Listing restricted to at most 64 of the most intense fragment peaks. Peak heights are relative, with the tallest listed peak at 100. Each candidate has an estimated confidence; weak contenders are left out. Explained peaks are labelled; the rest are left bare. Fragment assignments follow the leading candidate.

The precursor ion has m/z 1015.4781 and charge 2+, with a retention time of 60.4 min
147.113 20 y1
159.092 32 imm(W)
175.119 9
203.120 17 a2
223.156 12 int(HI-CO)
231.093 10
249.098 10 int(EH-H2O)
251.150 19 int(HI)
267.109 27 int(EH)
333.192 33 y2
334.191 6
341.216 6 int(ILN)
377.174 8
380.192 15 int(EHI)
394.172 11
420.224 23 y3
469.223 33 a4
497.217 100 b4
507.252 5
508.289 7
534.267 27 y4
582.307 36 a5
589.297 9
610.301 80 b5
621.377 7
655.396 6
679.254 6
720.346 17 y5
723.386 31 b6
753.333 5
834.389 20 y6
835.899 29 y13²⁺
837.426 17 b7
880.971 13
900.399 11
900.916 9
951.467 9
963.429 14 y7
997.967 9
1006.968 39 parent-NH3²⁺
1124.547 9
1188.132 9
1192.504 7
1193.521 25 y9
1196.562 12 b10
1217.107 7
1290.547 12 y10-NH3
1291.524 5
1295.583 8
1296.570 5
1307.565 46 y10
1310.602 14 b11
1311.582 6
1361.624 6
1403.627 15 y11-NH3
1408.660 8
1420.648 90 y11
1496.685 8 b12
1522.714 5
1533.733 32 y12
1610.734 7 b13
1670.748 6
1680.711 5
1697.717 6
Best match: MVEHILNTEENWNSWK, 99%
Mods: none | Formula: C90H132N24O28S | Calculated monoisotopic mass: 2028.9364 Da | Bonds covered: 12 of 15 | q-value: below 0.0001 | From protein: THO complex subunit 1 (Thoc1, Q8R3N6) | Organism: Mus musculus | Precursor neutral mass: 2028.942 Da | Stretches of unproven order: M1-E3, T8-E9

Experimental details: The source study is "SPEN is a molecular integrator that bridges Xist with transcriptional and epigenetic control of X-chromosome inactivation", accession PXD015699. Sample origin: Mus musculus. Sample conditions: material: nuclear extract; extract: GFP-trap immunoprecipitate. Digestion was done with trypsin. Instrument: Q Exactive HF-X, HCD.